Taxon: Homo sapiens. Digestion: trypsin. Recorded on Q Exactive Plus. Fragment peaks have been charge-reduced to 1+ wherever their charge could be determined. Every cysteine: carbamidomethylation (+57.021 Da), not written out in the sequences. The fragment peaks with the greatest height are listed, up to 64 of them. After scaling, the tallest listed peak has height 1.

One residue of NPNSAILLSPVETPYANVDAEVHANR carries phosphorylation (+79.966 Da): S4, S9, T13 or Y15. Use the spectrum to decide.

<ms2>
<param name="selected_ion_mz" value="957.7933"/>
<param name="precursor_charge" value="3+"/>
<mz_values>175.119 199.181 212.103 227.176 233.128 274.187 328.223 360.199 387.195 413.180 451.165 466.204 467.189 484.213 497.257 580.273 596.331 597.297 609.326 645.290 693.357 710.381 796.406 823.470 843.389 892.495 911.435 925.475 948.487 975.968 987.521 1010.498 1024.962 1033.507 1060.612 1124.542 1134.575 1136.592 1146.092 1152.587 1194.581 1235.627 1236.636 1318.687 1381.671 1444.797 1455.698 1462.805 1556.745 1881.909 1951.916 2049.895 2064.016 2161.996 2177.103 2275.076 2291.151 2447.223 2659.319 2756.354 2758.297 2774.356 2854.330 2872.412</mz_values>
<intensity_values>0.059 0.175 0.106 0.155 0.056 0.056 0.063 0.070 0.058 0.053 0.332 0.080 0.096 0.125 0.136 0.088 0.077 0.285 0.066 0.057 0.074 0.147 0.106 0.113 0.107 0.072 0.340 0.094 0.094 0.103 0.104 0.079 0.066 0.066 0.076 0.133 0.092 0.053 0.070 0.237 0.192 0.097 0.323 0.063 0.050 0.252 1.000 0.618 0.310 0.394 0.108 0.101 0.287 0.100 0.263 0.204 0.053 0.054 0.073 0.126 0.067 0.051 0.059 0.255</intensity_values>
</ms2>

Take y15++ at 843.389, y14 at 1556.745 and y17 at 1881.909: this evidence fits S9 and not T13. Take b6 at 597.297, y21++ at 1194.581 and y20 at 2275.076: this evidence fits S9 and not S4. Ion(s) y13 at 1455.698, y14 at 1556.745 and y17 at 1881.909: match for S9, no match for Y15. The location is S9: NPNSAILLS[+79.9663]PVETPYANVDAEVHANR.

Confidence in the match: almost certain, 98%
Identified fragments:
ion	m/z
y13	1455.70
y17	1881.91
y8	911.44
y14	1556.75
y19-H3PO4	2064.02
b6	597.30
y20-H3PO4	2177.10
y20	2275.08
y21++	1194.58
internal IL-CO	199.18
internal IL	227.18
b7	710.38
y4	497.26
y10	1124.54
b5	484.21
b8	823.47
y15++	843.39
y7	796.41
b2	212.10
y18-H3PO4++	975.97
y19	2162.00
b5-NH3	467.19
b6-NH3	580.27
b5-H2O	466.20
y9	1010.50
y5	596.33
b7-NH3	693.36
y25-H3PO4	2659.32
b9-H3PO4	892.50
y3	360.20
y18++	1024.96
b13-H3PO4	1318.69
y1	175.12
b4	413.18